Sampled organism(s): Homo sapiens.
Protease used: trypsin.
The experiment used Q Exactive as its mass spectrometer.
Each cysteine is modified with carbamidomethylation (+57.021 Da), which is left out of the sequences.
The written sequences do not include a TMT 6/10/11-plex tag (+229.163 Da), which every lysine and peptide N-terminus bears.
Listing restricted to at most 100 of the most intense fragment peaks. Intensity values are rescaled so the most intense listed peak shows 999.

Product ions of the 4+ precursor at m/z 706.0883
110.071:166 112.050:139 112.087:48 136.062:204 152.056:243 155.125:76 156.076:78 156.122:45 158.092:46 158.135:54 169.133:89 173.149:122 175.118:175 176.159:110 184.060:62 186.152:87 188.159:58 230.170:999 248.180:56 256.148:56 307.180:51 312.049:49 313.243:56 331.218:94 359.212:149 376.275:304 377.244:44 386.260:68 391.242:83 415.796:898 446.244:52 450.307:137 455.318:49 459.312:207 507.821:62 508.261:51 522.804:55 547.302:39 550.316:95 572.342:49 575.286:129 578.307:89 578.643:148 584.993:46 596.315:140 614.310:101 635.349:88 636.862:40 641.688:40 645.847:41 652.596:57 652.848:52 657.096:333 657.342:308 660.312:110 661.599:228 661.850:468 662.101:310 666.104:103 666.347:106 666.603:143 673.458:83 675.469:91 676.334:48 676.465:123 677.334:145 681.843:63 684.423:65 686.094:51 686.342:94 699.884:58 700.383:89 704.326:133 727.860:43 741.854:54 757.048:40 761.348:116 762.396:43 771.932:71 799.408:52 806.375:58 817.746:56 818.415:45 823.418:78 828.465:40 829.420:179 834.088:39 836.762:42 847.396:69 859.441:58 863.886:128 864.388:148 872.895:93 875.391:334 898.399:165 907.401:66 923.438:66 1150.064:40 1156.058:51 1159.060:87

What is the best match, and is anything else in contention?
ESEEGNPVRGS[Phospho]EEDS[Phospho]PKK
Posterior probability: 0.99
Other contenders: none close

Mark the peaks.
112.087 Imm-R-NH3, 230.170 tag ion, 331.218 a1, 359.212 b1, 376.275 y1, 415.796 y3++, 446.244 b2, 450.307 y4-H3PO4++, 507.821 y5-H3PO4++, 572.342 y6-H3PO4++, 575.286 b3, 614.310 b9++, 636.862 y7-H3PO4++, 676.334 a4, 677.334 b11-H3PO4++, 704.326 b4, 741.854 b12-H3PO4++, 761.348 b5, 806.375 b13-H3PO4++, 847.396 a6, 863.886 b14-H3PO4++, 864.388 b14-H3PO4++ M+1, 875.391 b6